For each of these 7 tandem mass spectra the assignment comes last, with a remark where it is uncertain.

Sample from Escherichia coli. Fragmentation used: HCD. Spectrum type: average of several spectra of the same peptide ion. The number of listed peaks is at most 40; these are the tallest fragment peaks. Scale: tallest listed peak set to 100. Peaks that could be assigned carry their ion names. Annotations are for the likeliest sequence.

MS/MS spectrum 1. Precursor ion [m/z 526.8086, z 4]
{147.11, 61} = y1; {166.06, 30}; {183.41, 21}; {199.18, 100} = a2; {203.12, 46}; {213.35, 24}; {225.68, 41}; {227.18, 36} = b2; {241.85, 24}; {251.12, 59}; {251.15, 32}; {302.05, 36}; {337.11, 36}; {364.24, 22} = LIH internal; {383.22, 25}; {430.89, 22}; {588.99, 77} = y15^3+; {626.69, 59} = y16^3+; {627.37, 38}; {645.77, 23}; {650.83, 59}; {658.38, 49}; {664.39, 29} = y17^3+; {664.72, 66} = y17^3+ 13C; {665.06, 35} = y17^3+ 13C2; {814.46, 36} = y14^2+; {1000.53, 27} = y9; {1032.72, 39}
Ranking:
* ILIHKDQKKPEQGTEVLK (0.90)

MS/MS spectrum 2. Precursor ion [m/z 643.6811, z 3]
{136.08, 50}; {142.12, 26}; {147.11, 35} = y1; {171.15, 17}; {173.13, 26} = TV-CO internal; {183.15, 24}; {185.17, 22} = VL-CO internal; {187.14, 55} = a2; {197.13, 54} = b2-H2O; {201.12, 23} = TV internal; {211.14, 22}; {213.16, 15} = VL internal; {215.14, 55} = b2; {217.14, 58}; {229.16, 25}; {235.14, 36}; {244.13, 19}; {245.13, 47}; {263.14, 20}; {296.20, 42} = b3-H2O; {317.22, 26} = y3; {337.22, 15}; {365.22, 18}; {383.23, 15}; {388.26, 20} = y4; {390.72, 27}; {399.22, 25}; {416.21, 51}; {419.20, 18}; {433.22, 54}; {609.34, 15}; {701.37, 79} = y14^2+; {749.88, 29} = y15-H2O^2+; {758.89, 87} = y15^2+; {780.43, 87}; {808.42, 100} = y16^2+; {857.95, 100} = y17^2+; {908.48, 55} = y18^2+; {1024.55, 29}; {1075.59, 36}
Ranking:
* ITVVDGGEERADSVLAGLK (0.90)

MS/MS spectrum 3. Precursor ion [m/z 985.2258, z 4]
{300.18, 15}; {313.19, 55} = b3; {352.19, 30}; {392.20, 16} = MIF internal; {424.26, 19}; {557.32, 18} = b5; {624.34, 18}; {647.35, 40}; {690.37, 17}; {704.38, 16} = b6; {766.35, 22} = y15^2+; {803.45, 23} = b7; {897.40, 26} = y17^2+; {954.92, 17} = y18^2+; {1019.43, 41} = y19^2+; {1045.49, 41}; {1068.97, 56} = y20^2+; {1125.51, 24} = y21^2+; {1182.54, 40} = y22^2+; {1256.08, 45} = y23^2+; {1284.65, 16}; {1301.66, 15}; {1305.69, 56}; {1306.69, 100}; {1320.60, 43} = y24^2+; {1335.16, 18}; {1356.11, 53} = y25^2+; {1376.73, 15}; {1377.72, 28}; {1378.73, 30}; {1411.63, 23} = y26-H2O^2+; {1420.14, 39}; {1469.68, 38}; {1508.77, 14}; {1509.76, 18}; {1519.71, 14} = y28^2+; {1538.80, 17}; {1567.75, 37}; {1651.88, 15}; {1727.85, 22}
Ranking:
* IAQMIFVPVVQ(deam)AEFNLVEDFDATDRGEGGFGHSGRQ (0.75)
* IAQMIFVPVVQAEFN(deam)LVEDFDATDRGEGGFGHSGRQ (0.15)

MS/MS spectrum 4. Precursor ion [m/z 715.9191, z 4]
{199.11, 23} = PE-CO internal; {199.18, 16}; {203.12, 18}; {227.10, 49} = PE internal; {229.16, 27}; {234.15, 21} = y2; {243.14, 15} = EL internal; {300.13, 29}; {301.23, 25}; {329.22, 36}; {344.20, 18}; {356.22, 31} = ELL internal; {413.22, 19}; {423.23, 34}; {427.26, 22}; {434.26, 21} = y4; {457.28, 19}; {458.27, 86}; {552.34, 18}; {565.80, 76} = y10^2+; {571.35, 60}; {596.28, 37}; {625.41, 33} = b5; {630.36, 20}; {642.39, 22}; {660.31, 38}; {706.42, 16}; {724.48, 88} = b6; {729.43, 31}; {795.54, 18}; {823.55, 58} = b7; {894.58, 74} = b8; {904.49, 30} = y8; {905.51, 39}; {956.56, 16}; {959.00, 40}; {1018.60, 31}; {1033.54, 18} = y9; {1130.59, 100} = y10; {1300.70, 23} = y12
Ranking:
* IRELLVVAPELTIIGLPEGNWITVSK (0.90)

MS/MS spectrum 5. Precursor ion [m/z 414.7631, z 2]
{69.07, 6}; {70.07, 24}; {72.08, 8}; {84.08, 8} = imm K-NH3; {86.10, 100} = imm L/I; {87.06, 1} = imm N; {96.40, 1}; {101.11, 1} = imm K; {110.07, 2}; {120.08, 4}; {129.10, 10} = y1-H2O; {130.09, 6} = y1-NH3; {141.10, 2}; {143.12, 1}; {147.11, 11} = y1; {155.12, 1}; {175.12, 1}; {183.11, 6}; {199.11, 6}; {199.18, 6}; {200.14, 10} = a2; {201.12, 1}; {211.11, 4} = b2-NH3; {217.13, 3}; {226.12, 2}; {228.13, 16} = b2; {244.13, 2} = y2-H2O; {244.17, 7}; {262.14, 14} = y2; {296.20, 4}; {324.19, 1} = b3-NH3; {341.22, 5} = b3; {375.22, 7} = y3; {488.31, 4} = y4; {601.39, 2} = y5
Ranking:
* INILLDK (0.60)
* QVILLDK (0.40)

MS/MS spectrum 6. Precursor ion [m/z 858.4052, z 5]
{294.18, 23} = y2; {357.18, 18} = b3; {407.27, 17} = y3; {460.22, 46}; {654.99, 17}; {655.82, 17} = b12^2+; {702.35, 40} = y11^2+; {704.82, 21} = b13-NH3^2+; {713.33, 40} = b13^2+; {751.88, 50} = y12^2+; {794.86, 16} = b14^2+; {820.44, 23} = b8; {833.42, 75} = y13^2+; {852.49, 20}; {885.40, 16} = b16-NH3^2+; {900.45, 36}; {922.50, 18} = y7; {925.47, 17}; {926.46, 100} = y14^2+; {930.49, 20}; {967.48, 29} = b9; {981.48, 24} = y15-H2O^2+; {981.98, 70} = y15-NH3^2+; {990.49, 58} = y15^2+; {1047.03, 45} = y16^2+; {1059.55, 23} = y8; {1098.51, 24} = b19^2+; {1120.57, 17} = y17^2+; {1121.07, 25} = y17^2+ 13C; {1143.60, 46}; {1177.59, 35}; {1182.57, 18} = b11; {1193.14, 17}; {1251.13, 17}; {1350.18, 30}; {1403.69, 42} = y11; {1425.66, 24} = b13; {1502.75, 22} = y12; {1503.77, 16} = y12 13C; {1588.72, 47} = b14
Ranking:
* INELAHAAM(ox)TNQDYPTFN(deam)FLQWYVSEQHEEEKLFK (0.99)

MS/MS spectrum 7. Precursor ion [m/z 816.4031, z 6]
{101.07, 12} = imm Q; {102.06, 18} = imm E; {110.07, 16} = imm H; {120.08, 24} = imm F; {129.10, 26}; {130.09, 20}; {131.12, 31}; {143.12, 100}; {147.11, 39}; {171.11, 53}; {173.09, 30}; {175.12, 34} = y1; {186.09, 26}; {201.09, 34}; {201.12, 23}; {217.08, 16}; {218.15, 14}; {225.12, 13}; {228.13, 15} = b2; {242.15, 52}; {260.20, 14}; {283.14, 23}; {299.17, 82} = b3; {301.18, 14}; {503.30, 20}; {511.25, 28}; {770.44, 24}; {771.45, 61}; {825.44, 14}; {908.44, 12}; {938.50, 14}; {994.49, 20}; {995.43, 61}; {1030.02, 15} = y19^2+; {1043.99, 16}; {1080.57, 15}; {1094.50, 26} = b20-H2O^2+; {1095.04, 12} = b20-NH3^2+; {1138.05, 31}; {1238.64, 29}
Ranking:
* INAFNPTQEDFIAALREAFGGELAC(cam)VVLDATGN(deam)KASM(ox)SHDVN(deam)LIR (0.30)
* INAFN(deam)PTQEDFIAALREAFGGELAC(cam)VVLDATGN(deam)KASM(ox)SHDVNLIR (0.15)
* INAFN(deam)PTQEDFIAALREAFGGELAC(cam)VVLDATGNKASM(ox)SHDVN(deam)LIR (0.10)
* another sequence or form (0.45)